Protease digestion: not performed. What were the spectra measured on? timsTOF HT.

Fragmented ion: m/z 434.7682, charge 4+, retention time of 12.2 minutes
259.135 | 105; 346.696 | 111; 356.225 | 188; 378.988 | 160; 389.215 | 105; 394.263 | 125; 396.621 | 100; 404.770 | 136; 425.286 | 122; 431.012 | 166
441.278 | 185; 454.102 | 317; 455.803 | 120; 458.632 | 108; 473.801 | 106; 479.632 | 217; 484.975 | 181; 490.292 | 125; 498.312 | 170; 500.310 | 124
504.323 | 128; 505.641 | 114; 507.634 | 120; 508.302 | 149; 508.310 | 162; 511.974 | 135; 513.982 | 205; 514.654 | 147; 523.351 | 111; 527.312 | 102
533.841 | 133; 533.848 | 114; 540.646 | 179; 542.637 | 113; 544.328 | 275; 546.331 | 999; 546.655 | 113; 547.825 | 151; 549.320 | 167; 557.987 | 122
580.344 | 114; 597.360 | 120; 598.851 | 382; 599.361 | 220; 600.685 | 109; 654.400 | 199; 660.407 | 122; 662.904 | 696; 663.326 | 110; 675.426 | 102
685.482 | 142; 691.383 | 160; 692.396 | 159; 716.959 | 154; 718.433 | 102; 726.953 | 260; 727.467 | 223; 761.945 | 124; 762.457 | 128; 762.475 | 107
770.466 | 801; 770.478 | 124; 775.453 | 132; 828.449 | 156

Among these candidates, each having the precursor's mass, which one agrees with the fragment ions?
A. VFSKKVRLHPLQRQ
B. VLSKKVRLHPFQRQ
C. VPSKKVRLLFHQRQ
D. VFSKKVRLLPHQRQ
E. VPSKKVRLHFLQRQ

E fits best.

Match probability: 0.99
Ion assignments:
* 544.328 = y4
* 691.383 = y5
* 828.449 = y6
* 549.320 = y8++
* 598.851 = y9++
* 662.904 = y10++
* 726.953 = y11++
* 484.975 = y11+++
* 770.466 = y12++
* 513.982 = y12+++
* 546.331 = y13+++
* 654.400 = y10-NH3++
* 718.433 = y11-NH3++
* 761.945 = y12-NH3++